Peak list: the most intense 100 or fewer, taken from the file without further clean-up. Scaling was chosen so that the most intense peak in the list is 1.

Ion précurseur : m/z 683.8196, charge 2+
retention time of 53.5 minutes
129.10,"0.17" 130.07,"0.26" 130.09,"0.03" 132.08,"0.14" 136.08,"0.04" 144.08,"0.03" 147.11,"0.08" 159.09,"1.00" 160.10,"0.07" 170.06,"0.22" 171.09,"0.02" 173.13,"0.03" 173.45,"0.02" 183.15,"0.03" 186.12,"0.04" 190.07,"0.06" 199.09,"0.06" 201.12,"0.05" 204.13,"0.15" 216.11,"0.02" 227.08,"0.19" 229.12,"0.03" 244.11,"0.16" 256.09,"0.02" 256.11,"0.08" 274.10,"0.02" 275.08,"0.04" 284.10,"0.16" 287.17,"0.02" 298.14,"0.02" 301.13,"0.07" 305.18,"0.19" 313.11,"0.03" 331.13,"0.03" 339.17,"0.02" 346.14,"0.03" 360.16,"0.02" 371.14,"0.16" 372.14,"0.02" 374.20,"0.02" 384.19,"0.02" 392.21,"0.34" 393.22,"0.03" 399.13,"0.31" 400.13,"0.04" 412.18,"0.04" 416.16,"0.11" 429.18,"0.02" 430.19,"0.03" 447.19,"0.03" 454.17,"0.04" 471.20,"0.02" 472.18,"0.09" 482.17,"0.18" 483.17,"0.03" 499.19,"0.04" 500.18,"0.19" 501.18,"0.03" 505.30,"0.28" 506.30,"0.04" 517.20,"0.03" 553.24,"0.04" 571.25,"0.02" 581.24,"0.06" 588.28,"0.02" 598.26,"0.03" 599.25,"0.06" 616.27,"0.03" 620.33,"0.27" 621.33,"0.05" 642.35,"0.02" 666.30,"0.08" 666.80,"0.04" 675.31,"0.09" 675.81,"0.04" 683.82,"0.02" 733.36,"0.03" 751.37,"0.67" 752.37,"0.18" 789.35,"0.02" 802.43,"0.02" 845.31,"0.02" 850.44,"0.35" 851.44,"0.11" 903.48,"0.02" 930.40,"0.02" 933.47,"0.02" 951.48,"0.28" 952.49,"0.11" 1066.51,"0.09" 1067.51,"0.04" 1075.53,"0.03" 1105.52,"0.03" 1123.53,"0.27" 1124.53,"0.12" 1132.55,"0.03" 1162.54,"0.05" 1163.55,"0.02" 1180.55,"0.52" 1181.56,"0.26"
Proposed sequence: WGGDTVMDLSTGK (confidence 99%)
Bonds covered: 12 of 12
Measured neutral mass: 1365.625 Da
Order not fixed by the main ion series: none
Marked peaks:
* 129.10 = y1-H2O
* 130.09 = y1-NH3
* 147.11 = y1
* 159.09 = imm. W
* 160.10 = imm. W isotope
* 173.13 = internal TV-CO
* 186.12 = y2-H2O
* 201.12 = internal TV
* 204.13 = y2
* 216.11 = a2
* 229.12 = internal DL
* 244.11 = b2
* 256.09 = internal GDT-H2O
* 274.10 = internal GDT
* 287.17 = y3-H2O
* 301.13 = b3
* 305.18 = y3
* 331.13 = internal GGDT
* 346.14 = internal VMD
* 360.16 = internal MDL
* 374.20 = y4-H2O
* 392.21 = y4
* 393.22 = y4 isotope
* 416.16 = b4
* 447.19 = internal DTVM
* 499.19 = b5-H2O
* 505.30 = y5
* 506.30 = y5 isotope
* 517.20 = b5
* 588.28 = a6
* 598.26 = b6-H2O
* 616.27 = b6
* 620.33 = y6
* 621.33 = y6 isotope
* 675.31 = p-NH3++
* 675.81 = p-NH3++ isotope
* 683.82 = p++
* 733.36 = y7-H2O
* 751.37 = y7
* 752.37 = y7 isotope
* 850.44 = y8
* 851.44 = y8 isotope
* 933.47 = y9-H2O
* 951.48 = y9
* 952.49 = y9 isotope
* 1066.51 = y10
* 1067.51 = y10 isotope
* 1105.52 = y11-H2O
* 1123.53 = y11
* 1124.53 = y11 isotope
* 1162.54 = y12-H2O
* 1163.55 = y12-H2O isotope
* 1180.55 = y12
* 1181.56 = y12 isotope

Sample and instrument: The study covers Sulfurospirillum multivorans and Sulfurospirillum cavolei NBRC 109482. The sample: material: cells; extract: crude extract, short SDS gel cleanup. The protein sample was treated with trypsin for digestion. MS2 spectra: HCD, acquired on Orbitrap Fusion.